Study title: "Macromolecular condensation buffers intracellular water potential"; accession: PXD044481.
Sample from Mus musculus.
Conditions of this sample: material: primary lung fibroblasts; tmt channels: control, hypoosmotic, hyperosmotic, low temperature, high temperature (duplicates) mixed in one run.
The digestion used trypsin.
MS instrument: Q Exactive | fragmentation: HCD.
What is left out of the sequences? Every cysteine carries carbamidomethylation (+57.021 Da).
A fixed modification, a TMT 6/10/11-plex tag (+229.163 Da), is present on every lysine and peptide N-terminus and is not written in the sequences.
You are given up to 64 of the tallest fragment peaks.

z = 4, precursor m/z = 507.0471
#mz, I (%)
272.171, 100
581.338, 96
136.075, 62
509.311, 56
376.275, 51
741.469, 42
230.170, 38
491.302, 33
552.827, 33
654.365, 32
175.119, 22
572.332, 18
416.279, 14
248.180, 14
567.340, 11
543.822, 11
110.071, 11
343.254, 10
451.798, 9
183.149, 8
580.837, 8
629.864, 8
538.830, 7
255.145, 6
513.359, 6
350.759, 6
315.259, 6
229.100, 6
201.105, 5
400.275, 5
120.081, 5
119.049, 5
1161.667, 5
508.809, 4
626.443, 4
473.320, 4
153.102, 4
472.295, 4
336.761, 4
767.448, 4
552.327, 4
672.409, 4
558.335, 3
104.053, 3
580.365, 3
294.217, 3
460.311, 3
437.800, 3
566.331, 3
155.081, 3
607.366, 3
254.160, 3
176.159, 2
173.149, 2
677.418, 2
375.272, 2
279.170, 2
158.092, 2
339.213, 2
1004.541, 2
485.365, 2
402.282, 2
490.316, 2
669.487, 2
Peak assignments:
376.28,y1 +K
491.30,y2 +D
654.37,y3 +Y
767.45,y4 +I
294.22,b1++ +K
350.76,b2++ +I
416.28,b3++ +M
451.80,b4++ +A
509.31,b5++ +D
552.83,b6++ +S
1161.67,b7 +G
581.34,b7++
629.86,b8++ +P
543.82,b6-H2O++
572.33,b7-H2O++
155.08,internal GP
104.05,M immonium
136.08,Y immonium
230.17,cleaved tag
Putative IDs: {"KIMADSGPIYDK": "99%"}
Modified residues: only the fixed ones
Formula: C83[13C]12H156N17[15N]3O25S
Intensity explained: 58%
Cleavages seen: 11 of 11
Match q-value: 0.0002
Organism: Mus musculus